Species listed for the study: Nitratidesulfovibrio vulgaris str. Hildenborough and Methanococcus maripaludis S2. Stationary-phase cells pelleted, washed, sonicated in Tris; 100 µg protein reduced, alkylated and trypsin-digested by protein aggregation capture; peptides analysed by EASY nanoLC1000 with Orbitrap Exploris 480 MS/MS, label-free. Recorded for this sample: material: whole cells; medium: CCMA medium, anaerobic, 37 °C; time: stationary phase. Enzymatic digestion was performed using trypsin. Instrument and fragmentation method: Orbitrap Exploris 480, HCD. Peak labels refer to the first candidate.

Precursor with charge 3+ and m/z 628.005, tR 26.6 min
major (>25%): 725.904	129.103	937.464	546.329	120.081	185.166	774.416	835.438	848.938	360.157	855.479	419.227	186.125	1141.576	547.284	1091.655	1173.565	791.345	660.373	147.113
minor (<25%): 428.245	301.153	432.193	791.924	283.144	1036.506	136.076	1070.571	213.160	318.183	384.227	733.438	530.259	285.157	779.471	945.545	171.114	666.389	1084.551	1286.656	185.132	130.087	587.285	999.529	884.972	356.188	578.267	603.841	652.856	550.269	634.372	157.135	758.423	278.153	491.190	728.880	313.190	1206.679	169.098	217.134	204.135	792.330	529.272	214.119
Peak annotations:
* 120.081 = imm. F
* 129.103 = y1-H2O
* 130.087 = y1-NH3
* 136.076 = imm. Y
* 147.113 = y1
* 169.098 = b2-NH3
* 186.125 = b2
* 283.144 = b3-H2O
* 301.153 = b3
* 313.190 = PSK internal
* 360.157 = PFD internal
* 432.193 = b4
* 546.329 = y9++
* 603.841 = y10++
* 666.389 = y5
* 725.904 = y12++
* 779.471 = y6
* 791.345 = b7
* 848.938 = y14++
* 1091.655 = y9
* 1206.679 = y10
Proposed sequence: GKDMPFDPSKIKEYVK - very strong
Backbone bonds with an ion: 8 of 15
Protein match: Periplasmic [NiFe] hydrogenase large subunit (hysA, Q72AS3)
Residues: 270-285
Protein's organism: Nitratidesulfovibrio vulgaris
Precursor neutral mass: 1880.993 Da
Residues the ladder does not order: G1-K2, P5-F6, P8-K10, K12-V15
Likely co-fragmented peptide: LGFYNIQGGTGK (2+), giving b2 171.114, y2 204.135, b3 318.183, y5 419.227, y6 547.284, y7 660.373, y8 774.416, y10 1084.551, y11 1141.576